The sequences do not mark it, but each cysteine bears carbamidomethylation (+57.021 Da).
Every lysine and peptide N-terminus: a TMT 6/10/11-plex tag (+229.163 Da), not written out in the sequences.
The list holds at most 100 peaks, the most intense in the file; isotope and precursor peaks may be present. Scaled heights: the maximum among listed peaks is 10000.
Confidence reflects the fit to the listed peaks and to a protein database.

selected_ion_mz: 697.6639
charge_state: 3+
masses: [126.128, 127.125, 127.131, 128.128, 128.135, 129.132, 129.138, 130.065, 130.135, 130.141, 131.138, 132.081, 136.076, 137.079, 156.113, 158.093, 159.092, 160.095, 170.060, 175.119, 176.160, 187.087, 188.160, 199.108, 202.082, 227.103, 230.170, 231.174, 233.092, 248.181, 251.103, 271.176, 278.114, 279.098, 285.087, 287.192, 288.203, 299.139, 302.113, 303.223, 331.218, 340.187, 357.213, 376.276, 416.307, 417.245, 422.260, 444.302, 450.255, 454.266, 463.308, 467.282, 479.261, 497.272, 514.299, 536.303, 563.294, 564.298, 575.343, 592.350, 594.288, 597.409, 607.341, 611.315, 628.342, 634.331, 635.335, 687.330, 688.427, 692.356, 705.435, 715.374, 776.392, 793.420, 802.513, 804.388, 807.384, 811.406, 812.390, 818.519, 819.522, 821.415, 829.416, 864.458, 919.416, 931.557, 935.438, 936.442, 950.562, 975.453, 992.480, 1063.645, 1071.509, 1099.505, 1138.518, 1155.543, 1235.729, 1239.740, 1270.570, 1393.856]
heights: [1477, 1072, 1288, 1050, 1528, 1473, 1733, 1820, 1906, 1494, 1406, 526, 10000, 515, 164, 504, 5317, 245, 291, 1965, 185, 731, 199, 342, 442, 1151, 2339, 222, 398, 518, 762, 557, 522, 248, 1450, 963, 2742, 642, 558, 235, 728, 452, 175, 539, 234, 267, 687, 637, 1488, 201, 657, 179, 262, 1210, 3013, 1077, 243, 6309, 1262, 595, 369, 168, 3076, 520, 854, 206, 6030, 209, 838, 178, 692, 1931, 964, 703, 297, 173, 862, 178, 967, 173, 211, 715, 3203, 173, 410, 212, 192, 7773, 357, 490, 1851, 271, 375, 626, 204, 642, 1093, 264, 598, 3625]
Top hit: GYNAWDYYNSNPELR
Estimated probability: 99%
Mods: only the fixed ones
Molecular formula: C92[13C]4H132N23[15N]O29
Matched intensity: 79%
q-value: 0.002
Measured neutral mass: 2089.970 Da
Residues whose order the peaks leave open: none
Fragment assignments: [(126.128, "reporter"), (127.125, "reporter"), (127.131, "reporter"), (128.128, "reporter"), (128.135, "reporter"), (129.132, "reporter"), (129.138, "reporter"), (130.135, "reporter"), (130.141, "reporter"), (131.138, "reporter"), (136.076, "imm Y"), (137.079, "imm Y+i"), (158.093, "y1-NH3"), (159.092, "imm W"), (160.095, "imm W+i"), (175.119, "y1"), (199.108, "internal-PE-CO"), (202.082, "internal-NS"), (227.103, "internal-PE"), (230.170, "tag ion"), (231.174, "tag ion+i"), (251.103, "internal-DY-CO"), (271.176, "y2-NH3"), (278.114, "internal-YN"), (279.098, "internal-DY"), (287.192, "b1"), (288.203, "y2"), (302.113, "internal-WD"), (340.187, "internal-PEL"), (417.245, "y3"), (422.260, "a2"), (450.255, "b2"), (497.272, "y4-NH3"), (514.299, "y4"), (536.303, "a3"), (564.298, "b3"), (607.341, "a4"), (611.315, "y5-NH3"), (628.342, "y5"), (635.335, "b4"), (715.374, "y6"), (793.420, "a5"), (804.388, "b5-NH3"), (811.406, "y7-H2O"), (812.390, "y7-NH3"), (821.415, "b5"), (829.416, "y7"), (919.416, "b6-NH3"), (936.442, "b6"), (975.453, "y8-NH3"), (992.480, "y8"), (1071.509, "a7"), (1099.505, "b7"), (1138.518, "y9-NH3"), (1155.543, "y9"), (1270.570, "y10")]

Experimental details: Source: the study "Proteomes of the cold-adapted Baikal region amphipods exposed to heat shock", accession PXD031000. Sample conditions: organism: Eulimnogammarus cyaneus; material: whole body; mixed conditions: heat shock (24.6 °C, 24 h), control 6 °C before and after exposition, pooled reference. Peptides were generated by digestion with trypsin. Spectrometer: Q Exactive. Fragment peaks have been charge-reduced to 1+ wherever their charge could be determined.